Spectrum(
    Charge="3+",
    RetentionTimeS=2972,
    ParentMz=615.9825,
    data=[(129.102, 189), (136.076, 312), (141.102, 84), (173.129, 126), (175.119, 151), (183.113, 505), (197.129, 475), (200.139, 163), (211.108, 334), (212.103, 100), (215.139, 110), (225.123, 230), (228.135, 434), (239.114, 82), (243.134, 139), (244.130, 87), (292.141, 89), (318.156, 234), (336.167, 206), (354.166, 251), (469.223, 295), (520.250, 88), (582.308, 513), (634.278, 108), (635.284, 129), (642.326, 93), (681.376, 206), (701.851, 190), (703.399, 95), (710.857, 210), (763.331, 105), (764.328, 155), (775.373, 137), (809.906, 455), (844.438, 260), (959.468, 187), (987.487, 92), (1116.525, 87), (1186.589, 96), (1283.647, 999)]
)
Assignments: y1 (175.119), y3 (469.223), y4 (582.308), y5 (681.376), y6 (844.438), y7 (959.468), y9 (1186.589), y10 (1283.647), y10^2 (642.326), y11^2 (710.857), y13^2 (809.906), b2 (228.135), y11-H2O^2 (701.851), b2-NH3 (211.108), a2 (200.139), internal NP (212.103), internal TH (239.114), internal PTH-H2O (318.156), internal PTH (336.167), imm. Y (136.076)
Possible identities:
  LNPTHPNIDYVLYMR [0.99]
Precursor mass error: +0.7 ppm
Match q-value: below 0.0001
Protein: Outer membrane protein assembly factor BamD (bamD, A0A6L9JR42)
Position in protein: 98-112

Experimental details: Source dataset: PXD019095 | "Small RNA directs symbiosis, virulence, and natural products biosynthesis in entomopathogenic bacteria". Species: Photorhabdus laumondii. Protein cleavage by trypsin. Measurements were performed with Q Exactive as the instrument.